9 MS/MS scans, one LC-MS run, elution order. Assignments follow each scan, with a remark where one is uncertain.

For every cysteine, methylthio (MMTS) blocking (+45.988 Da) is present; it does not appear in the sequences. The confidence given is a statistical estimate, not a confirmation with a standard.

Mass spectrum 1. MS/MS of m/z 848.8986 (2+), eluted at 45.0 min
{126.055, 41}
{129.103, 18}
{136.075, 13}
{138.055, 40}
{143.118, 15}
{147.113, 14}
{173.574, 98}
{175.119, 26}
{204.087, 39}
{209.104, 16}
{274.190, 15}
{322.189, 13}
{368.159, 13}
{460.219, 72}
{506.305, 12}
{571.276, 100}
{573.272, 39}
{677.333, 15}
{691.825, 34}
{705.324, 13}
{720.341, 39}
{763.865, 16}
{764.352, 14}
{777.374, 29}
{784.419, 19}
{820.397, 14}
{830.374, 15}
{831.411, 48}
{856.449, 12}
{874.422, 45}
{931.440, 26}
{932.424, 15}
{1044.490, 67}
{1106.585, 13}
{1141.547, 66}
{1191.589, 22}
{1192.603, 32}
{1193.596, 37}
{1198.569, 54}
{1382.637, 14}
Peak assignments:
175.119,y1
460.219,y4
777.374,y7
874.422,y8
931.440,y9
1044.490,y10
1141.547,y11
571.276,y11^2+
1198.569,y12
1382.637,y14
691.825,y14^2+
720.341,y15^2+
763.865,y16^2+
820.397,y17^2+
143.118,a2
Top candidate: GISGPSGPP[+15.9949]GPP[+15.9949]GFP[+15.9949]GDR [more likely than not, 75%] / anything else [less likely, 25%]

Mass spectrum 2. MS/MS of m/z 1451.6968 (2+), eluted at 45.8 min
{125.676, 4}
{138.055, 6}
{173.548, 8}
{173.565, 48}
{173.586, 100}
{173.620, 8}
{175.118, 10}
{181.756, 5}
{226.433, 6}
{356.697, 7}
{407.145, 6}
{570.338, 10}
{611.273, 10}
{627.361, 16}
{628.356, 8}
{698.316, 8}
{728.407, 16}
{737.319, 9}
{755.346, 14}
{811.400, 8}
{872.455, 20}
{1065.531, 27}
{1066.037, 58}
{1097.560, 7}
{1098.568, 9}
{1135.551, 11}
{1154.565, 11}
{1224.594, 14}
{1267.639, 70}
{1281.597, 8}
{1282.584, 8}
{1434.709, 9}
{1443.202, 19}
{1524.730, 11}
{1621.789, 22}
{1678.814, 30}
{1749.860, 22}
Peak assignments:
175.118,y1
570.338,y5
627.361,y6
728.407,y7
872.455,y9
1097.560,y11
1267.639,y13
1524.730,y16
1621.789,y17
811.400,y17^2+
1678.814,y18
1749.860,y19
1065.531,y23^2+
1224.594,b15
1281.597,b16
611.273,b8-H2O
698.316,b9-H2O
755.346,b10-H2O
1135.551,b14-H2O
1443.202,precursor-NH3^2+
1066.037,y23^2+ isotope
1098.568,y11 isotope
Top candidate: GPTGSAGTSGPP[+15.9949]GLAGPP[+15.9949]GSP[+15.9949]GPQGSTGPQGIR [less likely, 35%] / anything else [more likely than not, 65%]

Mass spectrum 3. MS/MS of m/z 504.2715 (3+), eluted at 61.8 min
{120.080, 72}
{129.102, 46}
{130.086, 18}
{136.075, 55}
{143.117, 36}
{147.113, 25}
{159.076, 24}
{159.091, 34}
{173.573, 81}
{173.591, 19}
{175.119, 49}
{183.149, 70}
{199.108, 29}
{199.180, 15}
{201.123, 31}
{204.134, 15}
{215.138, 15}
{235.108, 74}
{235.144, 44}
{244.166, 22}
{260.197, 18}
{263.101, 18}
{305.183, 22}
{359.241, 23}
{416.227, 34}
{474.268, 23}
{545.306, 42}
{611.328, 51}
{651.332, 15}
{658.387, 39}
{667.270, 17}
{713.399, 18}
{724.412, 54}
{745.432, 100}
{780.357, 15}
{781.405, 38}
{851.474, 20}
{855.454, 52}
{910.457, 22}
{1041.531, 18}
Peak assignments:
175.119,y1
359.241,y3
474.268,y4
611.328,y5
724.412,y6
855.454,y7
1041.531,y8
183.149,a2
159.091,imm(W)
Top candidate: PITGTWMLHDAIR [highly likely, 90%]
Cleavages seen: 7 of 12
Protein: Uncharacterized protein (Gm5570, Q3UYE3)

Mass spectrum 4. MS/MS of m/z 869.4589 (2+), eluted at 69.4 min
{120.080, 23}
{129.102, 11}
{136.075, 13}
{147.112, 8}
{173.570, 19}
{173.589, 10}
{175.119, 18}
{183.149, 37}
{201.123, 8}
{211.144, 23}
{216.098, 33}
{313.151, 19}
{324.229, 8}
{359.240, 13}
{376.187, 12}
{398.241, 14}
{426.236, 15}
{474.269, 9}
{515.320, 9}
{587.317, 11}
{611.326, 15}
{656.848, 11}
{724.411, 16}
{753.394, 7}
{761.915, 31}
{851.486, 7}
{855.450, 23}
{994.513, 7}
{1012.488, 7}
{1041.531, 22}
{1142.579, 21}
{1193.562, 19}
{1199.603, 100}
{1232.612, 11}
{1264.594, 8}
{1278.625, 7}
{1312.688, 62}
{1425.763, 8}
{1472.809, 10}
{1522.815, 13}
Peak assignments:
175.119,y1
359.240,y3
474.269,y4
611.326,y5
724.411,y6
855.450,y7
1041.531,y8
1142.579,y9
1199.603,y10
1312.688,y11
656.848,y11^2+
1425.763,y12
1522.815,y13
761.915,y13^2+
216.098,b2
313.151,b3
426.236,b4
753.394,y13-NH3^2+
398.241,a4
183.149,internal-PI-CO
211.144,internal-PI
324.229,internal-PIL
Top candidate: TNPILGTWMLHDAIR [more likely than not, 75%] / anything else [less likely, 25%]

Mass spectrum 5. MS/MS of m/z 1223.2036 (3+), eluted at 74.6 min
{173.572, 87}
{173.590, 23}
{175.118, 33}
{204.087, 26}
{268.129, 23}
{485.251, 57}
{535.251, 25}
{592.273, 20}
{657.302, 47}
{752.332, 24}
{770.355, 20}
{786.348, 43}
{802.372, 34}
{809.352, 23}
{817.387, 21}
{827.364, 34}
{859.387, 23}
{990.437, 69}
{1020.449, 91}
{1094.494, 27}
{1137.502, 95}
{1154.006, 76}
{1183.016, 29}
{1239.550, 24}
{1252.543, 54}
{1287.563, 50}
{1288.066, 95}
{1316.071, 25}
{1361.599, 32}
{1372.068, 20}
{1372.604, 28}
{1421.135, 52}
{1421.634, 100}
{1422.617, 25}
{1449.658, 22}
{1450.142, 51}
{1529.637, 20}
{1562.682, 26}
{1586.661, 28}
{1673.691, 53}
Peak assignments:
175.118,y1
485.251,y3
657.302,y5
786.348,y6
990.437,y8
1137.502,y9
1252.543,y10
1529.637,y13
1586.661,y14
1673.691,y15
1020.449,y19^2+
1154.006,y22^2+
1287.563,y25^2+
1316.071,y26^2+
1372.604,y27^2+
1421.135,y28^2+
1449.658,y29^2+
770.355,b9
827.364,b10
1094.494,b13
1361.599,b16
752.332,b9-H2O
809.352,b10-H2O
268.129,internal-GPP[+15.9949]
535.251,internal-PP[+15.9949]GPP[+15.9949]G
1288.066,y25^2+ isotope
1421.634,y28^2+ isotope
Top candidate: GSQGSQGPAGPP[+15.9949]GPP[+15.9949]GPP[+15.9949]GPP[+15.9949]GVSGGGYDFGFEGDFYR [less likely, 30%] / anything else [more likely than not, 70%]

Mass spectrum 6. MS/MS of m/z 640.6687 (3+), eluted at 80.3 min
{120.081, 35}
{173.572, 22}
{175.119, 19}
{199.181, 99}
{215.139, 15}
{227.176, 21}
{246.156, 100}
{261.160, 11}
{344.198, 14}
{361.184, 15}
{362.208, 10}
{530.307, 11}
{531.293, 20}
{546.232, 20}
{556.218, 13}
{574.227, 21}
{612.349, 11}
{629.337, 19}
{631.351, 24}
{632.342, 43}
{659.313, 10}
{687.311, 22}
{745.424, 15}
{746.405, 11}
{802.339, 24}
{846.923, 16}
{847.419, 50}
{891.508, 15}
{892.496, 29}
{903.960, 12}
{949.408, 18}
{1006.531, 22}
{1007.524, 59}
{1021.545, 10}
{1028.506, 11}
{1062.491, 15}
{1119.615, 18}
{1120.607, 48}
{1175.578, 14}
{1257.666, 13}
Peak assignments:
175.119,y1
246.156,y2
361.184,y3
531.293,y5
632.342,y6
745.424,y7
892.496,y8
1007.524,y9
1120.607,y10
1257.666,y11
629.337,y11^2+
847.419,y15^2+
903.960,y16^2+
227.176,b2
1028.506,b9
1175.578,b10
199.181,a2
215.139,internal-IT
261.160,internal-FI
344.198,internal-FIT-H2O
362.208,internal-FIT
120.081,imm(F)
Top candidate: IISDFSHLDFITGLN[+0.9840]AR [almost certain, 99%]
Cleavages seen: 12 of 16
Protein: Lipase (Lipo1, F6WYC8)

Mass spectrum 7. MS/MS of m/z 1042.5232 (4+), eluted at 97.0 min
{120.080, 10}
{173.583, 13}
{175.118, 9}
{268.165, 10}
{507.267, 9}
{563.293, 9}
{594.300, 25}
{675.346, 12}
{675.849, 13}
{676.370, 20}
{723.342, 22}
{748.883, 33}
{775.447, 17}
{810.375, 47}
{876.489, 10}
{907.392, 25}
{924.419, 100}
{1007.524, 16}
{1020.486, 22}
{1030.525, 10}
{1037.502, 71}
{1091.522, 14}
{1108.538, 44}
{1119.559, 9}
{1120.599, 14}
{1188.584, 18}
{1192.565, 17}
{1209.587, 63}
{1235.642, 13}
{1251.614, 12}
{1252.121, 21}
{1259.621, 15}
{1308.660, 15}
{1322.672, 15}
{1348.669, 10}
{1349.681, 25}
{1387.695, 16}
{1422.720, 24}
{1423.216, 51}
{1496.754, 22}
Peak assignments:
175.118,y1
507.267,y4
594.300,y5
723.342,y6
810.375,y7
924.419,y8
1037.502,y9
1108.538,y10
1209.587,y11
1322.672,y12
676.370,b7
775.447,b8
876.489,b9
1007.524,b10
1235.642,b12
1349.681,b13
675.346,b13^2+
1496.754,b14
748.883,b14^2+
1251.614,b23^2+
1422.720,b27^2+
907.392,y8-NH3
1020.486,y9-NH3
1091.522,y10-NH3
1192.565,y11-NH3
563.293,internal-PTNLH
120.080,imm(F)
675.849,b13^2+ isotope
1252.121,b23^2+ isotope
1423.216,b27^2+ isotope
Top candidate: AALPSHVVTMLDNFPTNLHPMSQLSAAITALNSESNFAR as its M+1 isotope [about even, 50%] / AALPSHVVTMLDNFPTN[+0.9840]LHPMSQLSAAITALNSESNFAR [less likely, 35%] / anything else [less likely, 15%]
Protein: Citrate synthase, mitochondrial (Cs, Q9CZU6)

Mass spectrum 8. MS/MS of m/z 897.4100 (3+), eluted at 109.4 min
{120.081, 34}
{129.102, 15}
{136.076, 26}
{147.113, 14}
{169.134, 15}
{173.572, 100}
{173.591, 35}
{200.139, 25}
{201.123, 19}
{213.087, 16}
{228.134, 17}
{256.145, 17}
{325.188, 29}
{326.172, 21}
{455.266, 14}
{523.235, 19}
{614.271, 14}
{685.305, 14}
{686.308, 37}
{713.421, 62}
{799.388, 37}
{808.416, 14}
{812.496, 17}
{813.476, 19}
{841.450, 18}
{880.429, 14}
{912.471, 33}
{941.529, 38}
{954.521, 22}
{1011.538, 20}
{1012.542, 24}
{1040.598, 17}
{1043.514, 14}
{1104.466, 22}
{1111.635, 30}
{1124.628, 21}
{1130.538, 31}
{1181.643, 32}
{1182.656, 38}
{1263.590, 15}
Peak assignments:
147.113,y1
523.235,y4
686.308,y5
799.388,y6
912.471,y7
1043.514,y8
1130.538,y9
228.134,b2
1104.466,b9
129.102,y1-H2O
200.139,a2
325.188,internal-PVQ
120.081,imm(F)
136.076,imm(Y)
Top candidate: NLQDNFQEDPVQMSMIIYNCLK as its M+1 isotope [highly likely, 90%]
Cleavages seen: 9 of 21
Protein: Signal transducer and activator of transcription 1 (Stat1, P42225)

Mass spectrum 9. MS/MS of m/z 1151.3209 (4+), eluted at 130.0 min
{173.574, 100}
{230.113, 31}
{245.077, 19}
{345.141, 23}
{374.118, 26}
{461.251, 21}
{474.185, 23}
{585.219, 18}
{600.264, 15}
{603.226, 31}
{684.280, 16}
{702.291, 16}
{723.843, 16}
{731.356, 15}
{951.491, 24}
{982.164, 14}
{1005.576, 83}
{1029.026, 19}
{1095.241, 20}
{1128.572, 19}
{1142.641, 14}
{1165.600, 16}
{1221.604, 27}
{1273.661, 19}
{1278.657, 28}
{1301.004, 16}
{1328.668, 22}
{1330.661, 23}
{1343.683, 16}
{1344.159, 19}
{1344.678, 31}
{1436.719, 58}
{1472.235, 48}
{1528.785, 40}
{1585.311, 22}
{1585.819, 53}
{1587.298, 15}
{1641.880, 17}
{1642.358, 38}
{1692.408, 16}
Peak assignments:
1005.576,y9
1142.641,y10
1273.661,y11
1128.572,y19^2+
1221.604,y21^2+
1343.683,y23^2+
1436.719,y25^2+
1528.785,y27^2+
1585.311,y28^2+
1641.880,y29^2+
230.113,b2
345.141,b3
474.185,b4
603.226,b5
702.291,b6
1472.235,b28^2+
951.491,y16-NH3^2+
585.219,b5-H2O
684.280,b6-H2O
245.077,internal-DE
374.118,internal-DEE
1585.819,y28^2+ isotope
Top candidate: TQDEEVGDGTTSVIILAGEMLSVAEHFLEQQMHPTVVISAYR as its M+1 isotope [highly likely, 90%]
Cleavages seen: 16 of 41

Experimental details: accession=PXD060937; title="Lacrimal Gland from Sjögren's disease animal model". The sample was taken from Mus musculus. Experimental condition: material: lacrimal gland; strain: NOR/LtJ (NOD-derived); health: Sjögren's disease model (dry eye); time: 38 weeks of age; extract: urea lysate, S-Trap tryptic digest. Protein digestion was performed with trypsin. Data were collected with HCD fragmentation on Orbitrap Fusion ETD.